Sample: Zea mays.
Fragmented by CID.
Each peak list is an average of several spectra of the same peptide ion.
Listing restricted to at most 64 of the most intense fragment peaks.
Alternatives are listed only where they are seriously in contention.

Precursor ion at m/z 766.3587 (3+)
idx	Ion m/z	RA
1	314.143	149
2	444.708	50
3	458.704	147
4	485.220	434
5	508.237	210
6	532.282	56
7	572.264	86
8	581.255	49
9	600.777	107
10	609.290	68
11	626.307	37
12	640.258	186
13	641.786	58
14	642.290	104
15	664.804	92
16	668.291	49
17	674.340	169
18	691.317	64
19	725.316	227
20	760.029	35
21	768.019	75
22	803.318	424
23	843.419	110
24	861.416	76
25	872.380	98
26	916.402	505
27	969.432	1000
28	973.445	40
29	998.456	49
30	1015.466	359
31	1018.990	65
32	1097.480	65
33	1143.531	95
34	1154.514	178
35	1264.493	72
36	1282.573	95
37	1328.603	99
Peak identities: 581.255 -> y5 | 668.291 -> y6 | 725.316 -> y7 | 872.380 -> y8 | 969.432 -> y9 | 485.220 -> y9++ | 1097.480 -> y10 | 1154.514 -> y11 | 1282.573 -> y12 | 641.786 -> y12++ | 691.317 -> y13++ | 640.258 -> b6 | 803.318 -> b7 | 916.402 -> b8 | 458.704 -> b8++ | 1015.466 -> b9 | 508.237 -> b9++ | 1143.531 -> b10 | 572.264 -> b10++ | 600.777 -> b11++ | 1328.603 -> b12 | 664.804 -> b12++ | 314.143 -> int(QGQ)
Likeliest peptide: HEASSQYLVQGQPFGSTSSMR [99%]
Modified residues: none
Theoretical neutral mass: 2296.0542 Da
Bonds covered: 11 of 20
Order not shown by the fragments: H1-Q6, T17-R21